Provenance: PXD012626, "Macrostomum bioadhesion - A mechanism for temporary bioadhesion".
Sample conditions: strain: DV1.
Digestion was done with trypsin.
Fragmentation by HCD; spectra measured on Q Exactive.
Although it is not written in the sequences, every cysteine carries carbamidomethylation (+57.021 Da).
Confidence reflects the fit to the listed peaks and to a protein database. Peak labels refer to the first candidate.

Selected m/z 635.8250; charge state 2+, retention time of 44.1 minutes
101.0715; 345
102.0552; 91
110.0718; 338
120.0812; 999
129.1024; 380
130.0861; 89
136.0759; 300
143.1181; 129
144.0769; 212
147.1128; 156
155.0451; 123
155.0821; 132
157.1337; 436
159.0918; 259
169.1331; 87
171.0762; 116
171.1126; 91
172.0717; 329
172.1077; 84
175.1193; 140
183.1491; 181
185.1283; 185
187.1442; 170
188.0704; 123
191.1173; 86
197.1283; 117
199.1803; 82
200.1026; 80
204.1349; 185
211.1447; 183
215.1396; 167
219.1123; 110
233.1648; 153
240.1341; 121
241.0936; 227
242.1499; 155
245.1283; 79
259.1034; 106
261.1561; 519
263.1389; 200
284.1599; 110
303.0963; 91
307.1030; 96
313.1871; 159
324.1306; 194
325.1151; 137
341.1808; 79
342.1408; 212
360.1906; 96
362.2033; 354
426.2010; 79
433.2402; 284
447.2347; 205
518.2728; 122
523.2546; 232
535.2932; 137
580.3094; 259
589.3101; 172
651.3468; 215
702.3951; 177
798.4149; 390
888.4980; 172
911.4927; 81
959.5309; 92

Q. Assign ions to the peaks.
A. 147.1128 y1 +K, 204.1349 y2 +G, 261.1561 y3 +G, 362.2033 y4 +T, 433.2402 y5 +A, 580.3094 y6 +F, 651.3468 y7 +A, 798.4149 y8 +F, 911.4927 y9 +I, 172.0717 b2 +NG, 259.1034 b3 +S, 129.1024 y1-H2O, 130.0861 y1-NH3, 155.0451 b2-NH3, 241.0936 b3-H2O, 342.1408 b4-H2O, 144.0769 a2, 120.0812 immonium F

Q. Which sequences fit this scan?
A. NGSTIFAFATGGK (prob. 99%)
Apparently also in the isolation window: ALQASVLAAWGGK [z=2] - 185.1283 b2, 313.1871 b3, 447.2347 y4, 518.2728 y5, 589.3101 y6, 702.3951 y7, 888.4980 y9, 959.5309 y10